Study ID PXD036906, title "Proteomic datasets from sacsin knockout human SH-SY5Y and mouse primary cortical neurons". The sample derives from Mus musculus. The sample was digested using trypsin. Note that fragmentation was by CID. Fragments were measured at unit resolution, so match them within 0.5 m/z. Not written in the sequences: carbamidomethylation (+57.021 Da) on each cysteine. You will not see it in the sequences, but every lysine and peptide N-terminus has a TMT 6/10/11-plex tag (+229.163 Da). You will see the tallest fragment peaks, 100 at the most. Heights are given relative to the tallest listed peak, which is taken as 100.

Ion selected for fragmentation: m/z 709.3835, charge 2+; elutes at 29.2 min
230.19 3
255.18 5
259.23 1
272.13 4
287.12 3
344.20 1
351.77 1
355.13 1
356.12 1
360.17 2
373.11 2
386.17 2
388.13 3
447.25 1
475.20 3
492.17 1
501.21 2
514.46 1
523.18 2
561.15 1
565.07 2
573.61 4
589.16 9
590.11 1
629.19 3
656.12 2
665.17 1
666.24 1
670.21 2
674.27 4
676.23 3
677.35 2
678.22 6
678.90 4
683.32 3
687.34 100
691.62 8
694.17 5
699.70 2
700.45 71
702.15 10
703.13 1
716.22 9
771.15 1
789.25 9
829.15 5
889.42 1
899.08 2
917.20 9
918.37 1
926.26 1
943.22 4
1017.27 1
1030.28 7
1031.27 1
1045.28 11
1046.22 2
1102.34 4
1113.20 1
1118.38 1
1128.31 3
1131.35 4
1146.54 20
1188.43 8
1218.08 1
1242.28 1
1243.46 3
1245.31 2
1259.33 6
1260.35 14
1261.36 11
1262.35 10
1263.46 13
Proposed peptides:
1) GTSNLSQQTPR - 0.99
Calculated monoisotopic mass: 1416.7524 Da; Backbone bonds with an ion: 10 of 10; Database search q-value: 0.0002; Organism: Mus musculus; Stretches of unproven order: none
Matched peaks: y2 +PR (272.13), y3 +T (373.11), y4 +Q (501.21), y5 +Q (629.19), y6 +S (716.22), y7 +L (829.15), y8 +N (943.22), y9 +S (1030.28), y10 +T (1131.35), b1 +G (287.12), b2 +T (388.13), b3 +S (475.20), b4 +N (589.16), b5 +L (702.15), b6 +S (789.25), b7 +Q (917.20), b8 +Q (1045.28), b9 +T (1146.54), b10 +P (1243.46), b9-H2O (1128.31), a2 (360.17), a5 (674.27), p-H2O++ (700.45), b4 isotope (590.11), b5 isotope (703.13), b7 isotope (918.37), y9 isotope (1031.27), b8 isotope (1046.22)